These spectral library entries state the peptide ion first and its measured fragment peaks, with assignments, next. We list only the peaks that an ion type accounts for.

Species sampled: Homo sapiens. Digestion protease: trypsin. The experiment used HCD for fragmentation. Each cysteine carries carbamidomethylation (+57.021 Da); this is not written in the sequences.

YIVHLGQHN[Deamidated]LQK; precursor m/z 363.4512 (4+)
<peaks>
  x: 110.0719 | ab: 52 | assignment: imm. H
  x: 129.1027 | ab: 27 | assignment: y1-H2O
  x: 130.0866 | ab: 13 | assignment: y1-NH3
  x: 136.0760 | ab: 100 | assignment: imm. Y
  x: 147.1132 | ab: 15 | assignment: y1
  x: 185.1653 | ab: 22 | assignment: int(IV-CO)
  x: 201.1242 | ab: 7 | assignment: int(N[Deamidated]L-CO)
  x: 209.1401 | ab: 5 | assignment: int(VH-CO)
  x: 213.1604 | ab: 3 | assignment: int(IV)
  x: 223.1561 | ab: 11 | assignment: int(HL-CO)
  x: 229.1185 | ab: 4 | assignment: int(N[Deamidated]L)
  x: 237.1349 | ab: 23 | assignment: int(VH)
  x: 242.1507 | ab: 9 | assignment: int(LQ)
  x: 249.1602 | ab: 27 | assignment: a2
  x: 251.1505 | ab: 17 | assignment: int(HL)
  x: 253.0938 | ab: 6 | assignment: int(HN[Deamidated])
  x: 257.1620 | ab: 6 | assignment: y2-H2O
  x: 258.1447 | ab: 13 | assignment: y2-NH3
  x: 275.1724 | ab: 5 | assignment: y2
  x: 277.1549 | ab: 4 | assignment: b2
  x: 320.6757 | ab: 3 | assignment: y5^2
  x: 322.6863 | ab: 2 | assignment: y11^4
  x: 350.2194 | ab: 14 | assignment: int(IVH)
  x: 357.1765 | ab: 1 | assignment: int(N[Deamidated]LQ)
  x: 359.1936 | ab: 11 | assignment: y9^3
  x: 366.1790 | ab: 2 | assignment: int(HN[Deamidated]L)
  x: 376.1909 | ab: 2 | assignment: y6-NH3^2
  x: 388.2564 | ab: 21 | assignment: y3
  x: 413.2177 | ab: 4 | assignment: y7^2
  x: 436.2310 | ab: 7 | assignment: int(HLGQ)
  x: 438.1753 | ab: 5 | assignment: int(GQHN[Deamidated])
  x: 469.7573 | ab: 5 | assignment: y8^2
  x: 486.2593 | ab: 3 | assignment: y4-NH3
  x: 494.2342 | ab: 2 | assignment: int(QHN[Deamidated]L)
  x: 503.2835 | ab: 15 | assignment: y4
  x: 538.2908 | ab: 5 | assignment: y9^2
  x: 538.7908 | ab: 6 | assignment: y9^2 iso1
  x: 640.3456 | ab: 5 | assignment: y5
  x: 825.4241 | ab: 4 | assignment: y7
  x: 938.5042 | ab: 3 | assignment: y8
</peaks>
Certainty: high, 99%

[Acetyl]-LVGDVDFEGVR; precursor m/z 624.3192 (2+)
<peaks>
  x: 120.0811 | ab: 3 | assignment: imm. F
  x: 128.1074 | ab: 69 | assignment: a1
  x: 129.1026 | ab: 3 | assignment: int(VG-CO)
  x: 157.0975 | ab: 1 | assignment: int(VG)
  x: 158.0930 | ab: 2 | assignment: y1-NH3
  x: 169.0610 | ab: 2 | assignment: int(EG-H2O)
  x: 175.1193 | ab: 8 | assignment: y1
  x: 187.0718 | ab: 5 | assignment: int(EG)
  x: 227.1758 | ab: 36 | assignment: a2
  x: 237.1601 | ab: 8 | assignment: b2-H2O
  x: 255.1708 | ab: 6 | assignment: b2
  x: 268.1301 | ab: 2 | assignment: int(EGV-H2O)
  x: 272.1248 | ab: 2 | assignment: int(VGD)
  x: 286.1405 | ab: 4 | assignment: int(EGV)
  x: 312.1920 | ab: 2 | assignment: b3
  x: 314.1830 | ab: 2 | assignment: y3-NH3
  x: 331.2094 | ab: 14 | assignment: y3
  x: 387.1499 | ab: 2 | assignment: int(GDVD)
  x: 427.2202 | ab: 6 | assignment: b4
  x: 460.2526 | ab: 4 | assignment: y4
  x: 590.2953 | ab: 1 | assignment: y5-NH3
  x: 607.3215 | ab: 29 | assignment: y5
  x: 722.3475 | ab: 16 | assignment: y6
  x: 821.4157 | ab: 27 | assignment: y7
  x: 936.4412 | ab: 8 | assignment: y8
  x: 975.4597 | ab: 2 | assignment: y9-H2O
  x: 976.4406 | ab: 3 | assignment: y9-NH3
  x: 993.4651 | ab: 100 | assignment: y9
  x: 1092.5330 | ab: 14 | assignment: y10
</peaks>
Certainty: high, 99%

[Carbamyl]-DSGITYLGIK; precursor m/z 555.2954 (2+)
<peaks>
  x: 84.0815 | ab: 26 | assignment: imm. K-NH3
  x: 86.0971 | ab: 100 | assignment: imm. L/I
  x: 88.0402 | ab: 20 | assignment: imm. D
  x: 129.1024 | ab: 58 | assignment: y1-H2O
  x: 130.0865 | ab: 21 | assignment: y1-NH3
  x: 131.0452 | ab: 30 | assignment: a1
  x: 136.0757 | ab: 15 | assignment: imm. Y
  x: 147.1126 | ab: 38 | assignment: y1
  x: 159.0399 | ab: 34 | assignment: b1
  x: 228.0611 | ab: 30 | assignment: b2-H2O
  x: 254.1506 | ab: 4 | assignment: int(GIT-H2O)
  x: 260.1962 | ab: 4 | assignment: y2
  x: 265.1180 | ab: 12 | assignment: int(TY)
  x: 272.1598 | ab: 4 | assignment: int(GIT)
  x: 285.0825 | ab: 45 | assignment: b3-H2O
  x: 303.0929 | ab: 7 | assignment: b3
  x: 317.2180 | ab: 24 | assignment: y3
  x: 430.3021 | ab: 16 | assignment: y4
  x: 435.2225 | ab: 13 | assignment: int(GITY)
  x: 593.3675 | ab: 17 | assignment: y5
  x: 694.4102 | ab: 47 | assignment: y6
  x: 807.4936 | ab: 5 | assignment: y7
</peaks>
Certainty: high, 99%

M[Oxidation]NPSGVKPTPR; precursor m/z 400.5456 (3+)
<peaks>
  x: 112.0874 | ab: 2 | assignment: imm. R-NH3
  x: 158.0925 | ab: 1 | assignment: y1-NH3
  x: 175.1193 | ab: 8 | assignment: y1
  x: 198.0877 | ab: 6 | assignment: b2-CH4SO
  x: 224.1031 | ab: 3 | assignment: int(PSG-H2O)
  x: 235.6400 | ab: 4 | assignment: y4^2
  x: 242.1137 | ab: 7 | assignment: int(PSG)
  x: 245.0592 | ab: 6 | assignment: b2-NH3
  x: 255.1454 | ab: 8 | assignment: y2-NH3
  x: 262.0859 | ab: 10 | assignment: b2
  x: 272.1720 | ab: 15 | assignment: y2
  x: 341.1821 | ab: 8 | assignment: int(PSGV)
  x: 342.1127 | ab: 2 | assignment: b3-NH3
  x: 373.2197 | ab: 8 | assignment: y3
  x: 377.7319 | ab: 1 | assignment: y7^2
  x: 421.2458 | ab: 3 | assignment: y8^2
  x: 439.1943 | ab: 5 | assignment: b5-CH4SO
  x: 452.2624 | ab: 16 | assignment: y4-H2O
  x: 469.2780 | ab: 3 | assignment: int(PSGVK)
  x: 469.7760 | ab: 6 | assignment: y9^2
  x: 470.2730 | ab: 100 | assignment: y4
  x: 486.1664 | ab: 3 | assignment: b5-NH3
  x: 538.2631 | ab: 9 | assignment: b6-CH4SO
  x: 585.2340 | ab: 3 | assignment: b6-NH3
  x: 598.3682 | ab: 15 | assignment: y5
  x: 697.4365 | ab: 3 | assignment: y6
  x: 754.4573 | ab: 9 | assignment: y7
  x: 841.4894 | ab: 9 | assignment: y8
</peaks>
Certainty: high, 99%